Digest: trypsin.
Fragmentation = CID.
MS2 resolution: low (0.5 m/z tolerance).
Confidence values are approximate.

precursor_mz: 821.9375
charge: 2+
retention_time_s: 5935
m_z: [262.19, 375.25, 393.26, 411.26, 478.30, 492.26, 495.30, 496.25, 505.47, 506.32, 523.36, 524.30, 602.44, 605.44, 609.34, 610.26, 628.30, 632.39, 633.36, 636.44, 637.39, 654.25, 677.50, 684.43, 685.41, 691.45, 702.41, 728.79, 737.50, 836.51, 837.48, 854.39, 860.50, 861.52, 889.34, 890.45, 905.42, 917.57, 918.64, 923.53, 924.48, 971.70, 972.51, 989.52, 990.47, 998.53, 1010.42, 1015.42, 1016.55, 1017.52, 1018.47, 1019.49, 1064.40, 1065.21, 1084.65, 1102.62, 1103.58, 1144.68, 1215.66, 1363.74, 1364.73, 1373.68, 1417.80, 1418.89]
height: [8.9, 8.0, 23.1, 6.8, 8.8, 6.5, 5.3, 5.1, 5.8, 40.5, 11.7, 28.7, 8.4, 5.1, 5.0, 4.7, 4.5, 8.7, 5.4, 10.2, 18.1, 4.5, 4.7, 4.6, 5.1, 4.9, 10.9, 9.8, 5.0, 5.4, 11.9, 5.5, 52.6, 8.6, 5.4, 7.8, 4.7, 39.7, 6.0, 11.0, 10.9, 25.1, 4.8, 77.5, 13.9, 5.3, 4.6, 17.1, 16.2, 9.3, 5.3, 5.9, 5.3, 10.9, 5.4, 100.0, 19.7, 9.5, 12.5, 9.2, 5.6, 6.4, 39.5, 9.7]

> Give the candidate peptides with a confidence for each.
1. QPTTIIEASPLTESR [99%]

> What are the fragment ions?
262.19 y(2); 411.26 b(4)-NH3; 492.26 y(4); 495.30 y(9)(2+); 523.36 b(5)-H2O; 524.30 b(5)-NH3; 605.44 y(5); 636.44 b(6)-H2O; 637.39 b(6)-NH3; 684.43 y(6)-H2O; 685.41 y(6)-NH3; 702.41 y(6); 836.51 b(8)-H2O; 837.48 b(8)-NH3; 854.39 b(8); 860.50 y(8); 861.52 y(8) isotope; 923.53 b(9)-H2O; 989.52 y(9); 990.47 y(9) isotope; 1084.65 y(10)-H2O; 1102.62 y(10); 1103.58 y(10) isotope; 1215.66 y(11); 1363.74 b(13)-H2O; 1417.80 y(13); 1418.89 y(13) isotope

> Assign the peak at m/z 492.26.
m/z 492.26 corresponds to y(4), i.e. the last 4 residues (TESR), charge 1+.

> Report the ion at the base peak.
The ion at m/z 1102.62 is y(10), corresponding to the last 10 residues (IEASPLTESR), charge 1+.